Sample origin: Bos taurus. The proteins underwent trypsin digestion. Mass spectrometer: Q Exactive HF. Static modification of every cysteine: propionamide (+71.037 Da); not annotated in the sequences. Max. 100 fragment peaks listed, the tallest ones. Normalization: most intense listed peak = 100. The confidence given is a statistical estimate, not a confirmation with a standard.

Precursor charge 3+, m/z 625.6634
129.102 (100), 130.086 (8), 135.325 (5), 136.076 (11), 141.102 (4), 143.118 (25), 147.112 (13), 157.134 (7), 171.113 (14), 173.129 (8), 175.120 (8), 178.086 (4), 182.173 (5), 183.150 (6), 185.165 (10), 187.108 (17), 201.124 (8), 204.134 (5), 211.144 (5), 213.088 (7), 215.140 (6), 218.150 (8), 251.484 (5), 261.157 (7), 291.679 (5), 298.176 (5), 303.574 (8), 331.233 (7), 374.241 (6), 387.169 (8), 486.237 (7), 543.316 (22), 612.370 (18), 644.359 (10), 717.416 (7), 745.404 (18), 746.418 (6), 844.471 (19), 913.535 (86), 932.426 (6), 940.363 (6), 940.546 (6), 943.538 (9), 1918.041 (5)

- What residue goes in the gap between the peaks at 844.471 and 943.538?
  Measured gap 99.067 versus residue mass 99.068: a match to valine (V).

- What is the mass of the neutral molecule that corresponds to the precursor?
  1873.968 Da, from (m/z − 1.00728) × 3.

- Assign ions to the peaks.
  129.102 y1-H2O | 130.086 y1-NH3 | 143.118 a2 | 147.112 y1 | 171.113 b2 | 201.124 y2-NH3 | 218.150 y2 | 331.233 y3 | 387.169 int. PM[+15.9949]AA | 486.237 int. PM[+15.9949]AAV | 543.316 y5 | 644.359 y6 | 745.404 y7 | 844.471 y8 | 932.426 b10 | 943.538 y9

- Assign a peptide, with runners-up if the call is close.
  GIGNGFPM[+15.9949]AAVVTTPDIAK
Estimated probability: 0.99

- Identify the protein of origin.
  Alanine--glyoxylate aminotransferase 2, mitochondrial (AGXT2, Q17QF0), residues 351 to 369.

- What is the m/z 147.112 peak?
  That peak, m/z 147.112, is y1: the last residue (K), charge 1+.

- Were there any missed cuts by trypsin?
  It has none.

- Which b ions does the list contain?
  b2 and b10.